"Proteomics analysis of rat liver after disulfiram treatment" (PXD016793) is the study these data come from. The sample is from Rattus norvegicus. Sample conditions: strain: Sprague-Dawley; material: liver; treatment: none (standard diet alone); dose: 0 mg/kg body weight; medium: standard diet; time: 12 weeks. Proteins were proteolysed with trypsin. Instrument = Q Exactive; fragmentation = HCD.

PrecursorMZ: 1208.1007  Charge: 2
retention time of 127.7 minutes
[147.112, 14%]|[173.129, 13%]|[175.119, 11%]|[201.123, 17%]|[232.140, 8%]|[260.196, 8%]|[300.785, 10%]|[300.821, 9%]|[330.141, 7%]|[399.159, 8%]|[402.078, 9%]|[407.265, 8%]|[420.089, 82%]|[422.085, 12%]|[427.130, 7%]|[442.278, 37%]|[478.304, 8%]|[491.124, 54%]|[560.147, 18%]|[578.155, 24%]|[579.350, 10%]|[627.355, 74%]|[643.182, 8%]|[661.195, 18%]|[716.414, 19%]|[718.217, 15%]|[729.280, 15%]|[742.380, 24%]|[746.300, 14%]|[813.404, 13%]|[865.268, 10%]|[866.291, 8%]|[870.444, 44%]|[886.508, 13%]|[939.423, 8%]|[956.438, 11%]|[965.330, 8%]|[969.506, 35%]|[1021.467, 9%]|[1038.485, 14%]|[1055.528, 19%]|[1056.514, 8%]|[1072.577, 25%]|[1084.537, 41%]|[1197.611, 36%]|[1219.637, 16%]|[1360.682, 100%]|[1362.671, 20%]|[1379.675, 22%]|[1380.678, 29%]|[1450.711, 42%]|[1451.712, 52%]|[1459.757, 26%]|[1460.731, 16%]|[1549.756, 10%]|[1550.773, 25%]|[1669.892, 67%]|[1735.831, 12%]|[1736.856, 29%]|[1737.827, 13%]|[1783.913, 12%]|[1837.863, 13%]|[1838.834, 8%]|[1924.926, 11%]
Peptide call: GANSSSQNPLVYLDVGADGQPLGR (confident)
Modifications: none | Elemental formula: C102H163N31O37 | Theoretical neutral mass: 2414.1826 Da | Precursor error: +1.8 ppm | Matched intensity: 44% | Bonds covered: 14 of 23 | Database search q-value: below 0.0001 | Source protein: Peptidyl-prolyl cis-trans isomerase F, mitochondrial (Ppif, P29117) | Organism: Rattus norvegicus | Neutral mass: 2414.187 Da | Order taken from the database: G1-S4, S5-Q7, P9-L10, G16-A17, G19-Q20, P21-L22
Fragment annotation: 175.119 [y1]; 232.140 [y2]; 330.141 [b4]; 399.159 [b5-18]; 442.278 [y4]; 627.355 [y6]; 729.280 [b8-17]; 742.380 [y7]; 746.300 [b8]; 870.444 [y9]; 939.423 [b10-17]; 956.438 [b10]; 969.506 [y10]; 1038.485 [b11-17]; 1055.528 [b11]; 1084.537 [y11]; 1197.611 [y12]; 1360.682 [y13]; 1459.757 [y14]; 1669.892 [y16]; 1783.913 [y17]